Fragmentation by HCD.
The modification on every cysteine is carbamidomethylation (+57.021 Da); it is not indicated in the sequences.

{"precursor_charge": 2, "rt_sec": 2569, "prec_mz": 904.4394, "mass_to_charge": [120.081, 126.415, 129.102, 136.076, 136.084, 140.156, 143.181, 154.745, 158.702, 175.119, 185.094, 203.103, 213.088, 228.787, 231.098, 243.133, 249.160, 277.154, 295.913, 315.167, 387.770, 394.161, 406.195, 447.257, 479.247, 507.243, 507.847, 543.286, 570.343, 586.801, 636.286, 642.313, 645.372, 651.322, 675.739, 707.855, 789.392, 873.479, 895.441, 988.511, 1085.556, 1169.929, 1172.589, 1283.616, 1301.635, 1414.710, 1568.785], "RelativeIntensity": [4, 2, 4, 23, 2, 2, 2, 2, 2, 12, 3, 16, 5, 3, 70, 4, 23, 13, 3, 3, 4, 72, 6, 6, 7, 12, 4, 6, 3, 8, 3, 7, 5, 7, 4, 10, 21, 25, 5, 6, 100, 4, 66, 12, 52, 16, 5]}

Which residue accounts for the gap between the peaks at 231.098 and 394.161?
Taking the difference yields 163.063, in agreement with tyrosine (Y), residue mass 163.063.

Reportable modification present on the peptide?
Nope.

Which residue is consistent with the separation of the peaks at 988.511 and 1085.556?
gap=97.045; residue=proline (P); residue mass=97.053

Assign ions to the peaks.
1085.56 = y9, 394.16 = b3, 231.10 = b2, 1172.59 = y10, 1301.64 = y11, 873.48 = y7, 136.08 = Y immonium, 249.16 = YI-CO internal, 789.39 = y13++, 203.10 = a2, 1414.71 = y12, 277.15 = YI internal, 175.12 = y1, 507.24 = b4, 1283.62 = y11-H2O, 707.86 = y12++, 586.80 = y10++, 642.31 = y11-H2O++, 651.32 = y11++, 479.25 = a4, 988.51 = y8, 406.20 = EYI internal, 543.29 = y9++, 895.44 = parent-H2O++, 213.09 = b2-H2O, 645.37 = y5, 243.13 = IE internal, 636.29 = b5, 185.09 = SP internal

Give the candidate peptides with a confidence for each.
TEYIESPDVENEVKR
Confidence: very high
Close rivals: nothing close

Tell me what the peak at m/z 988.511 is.
The peak at m/z 988.511 is assigned to y8, which represents the last 8 residues (DVENEVKR), charge 1+.

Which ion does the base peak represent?
The peak at m/z 1085.556 is assigned to y9, which represents the last 9 residues (PDVENEVKR), charge 1+.

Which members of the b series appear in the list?
b2, b3, b4 and b5.

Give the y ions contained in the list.
y1, y5, y7, y8, y9, y10, y11, y12 and y13.